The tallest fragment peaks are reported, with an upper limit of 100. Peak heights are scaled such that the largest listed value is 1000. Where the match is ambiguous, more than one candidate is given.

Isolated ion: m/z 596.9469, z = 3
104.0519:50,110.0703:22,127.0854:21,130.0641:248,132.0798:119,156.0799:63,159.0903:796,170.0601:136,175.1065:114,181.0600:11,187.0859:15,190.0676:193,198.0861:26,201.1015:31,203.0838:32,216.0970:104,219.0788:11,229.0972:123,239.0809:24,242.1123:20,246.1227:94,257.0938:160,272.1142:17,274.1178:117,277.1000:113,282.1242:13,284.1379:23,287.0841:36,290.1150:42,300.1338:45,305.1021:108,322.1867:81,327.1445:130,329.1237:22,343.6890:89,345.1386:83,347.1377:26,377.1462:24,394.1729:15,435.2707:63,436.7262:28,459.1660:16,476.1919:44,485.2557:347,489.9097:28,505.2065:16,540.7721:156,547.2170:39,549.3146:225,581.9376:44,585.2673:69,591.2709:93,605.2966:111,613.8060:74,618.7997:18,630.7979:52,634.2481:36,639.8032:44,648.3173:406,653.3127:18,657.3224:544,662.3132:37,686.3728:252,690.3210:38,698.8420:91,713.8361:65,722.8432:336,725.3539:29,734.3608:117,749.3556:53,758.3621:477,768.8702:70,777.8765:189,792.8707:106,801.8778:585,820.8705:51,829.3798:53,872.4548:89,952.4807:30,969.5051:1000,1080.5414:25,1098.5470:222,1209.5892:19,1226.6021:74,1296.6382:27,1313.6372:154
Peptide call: WSAMSQEPWHNIFR
Estimated confidence: secure
PTMs: none | Elemental formula: C82H113N23O21S | Theoretical neutral mass: 1787.8202 Da | Precursor error: -0.7 ppm | Source protein: Uncharacterized protein (POCTA_138.1.T0090058, A0A8S1SCR8) | Location: 2249-2262 | Order not shown by the fragments: F13-R14
What each peak is:
| m/z | ion |
|---|---|
| 322.1867 | y2 |
| 435.2707 | y3 |
| 549.3146 | y4 |
| 686.3728 | y5 |
| 343.6890 | y5++ |
| 872.4548 | y6 |
| 436.7262 | y6++ |
| 969.5051 | y7 |
| 485.2557 | y7++ |
| 1098.5470 | y8 |
| 1226.6021 | y9 |
| 613.8060 | y9++ |
| 1313.6372 | y10 |
| 657.3224 | y10++ |
| 722.8432 | y11++ |
| 758.3621 | y12++ |
| 801.8778 | y13++ |
| 274.1178 | b2 |
| 476.1919 | b4 |
| 952.4807 | y7-NH3 |
| 1080.5414 | y8-H2O |
| 540.7721 | y8-H2O++ |
| 1209.5892 | y9-NH3 |
| 605.2966 | y9-NH3++ |
| 648.3173 | y10-H2O++ |
| 713.8361 | y11-H2O++ |
| 749.3556 | y12-H2O++ |
| 792.8707 | y13-H2O++ |
| 327.1445 | b3-H2O |
| 246.1227 | a2 |
| 591.2709 | p-NH3+++ |
| 198.0861 | internal-SQ-H2O |
| 203.0838 | internal-AM |
| 216.0970 | internal-SQ |
| 219.0788 | internal-MS |
| 284.1379 | internal-PW |
| 290.1150 | internal-SAM |
| 345.1386 | internal-SQE |
| 347.1377 | internal-MSQ |
| 377.1462 | internal-SAMS |
| 104.0519 | Imm-M |
| 110.0703 | Imm-H |
| 159.0903 | Imm-W |

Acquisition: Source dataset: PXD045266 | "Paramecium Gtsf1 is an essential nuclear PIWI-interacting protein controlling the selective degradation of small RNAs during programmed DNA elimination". Sample species: Paramecium triaurelia. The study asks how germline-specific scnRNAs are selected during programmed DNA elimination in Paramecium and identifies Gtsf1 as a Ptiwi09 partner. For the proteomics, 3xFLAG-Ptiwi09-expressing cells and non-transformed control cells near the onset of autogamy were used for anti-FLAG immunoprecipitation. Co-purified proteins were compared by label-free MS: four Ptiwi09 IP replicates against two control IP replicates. Conditions of this sample: strain: 51; material: whole cells; time: about 1.5 h before onset of autogamy; extract: anti-FLAG immunoprecipitation. The enzyme used for digestion was trypsin. Note that the instrument was LTQ Orbitrap Elite.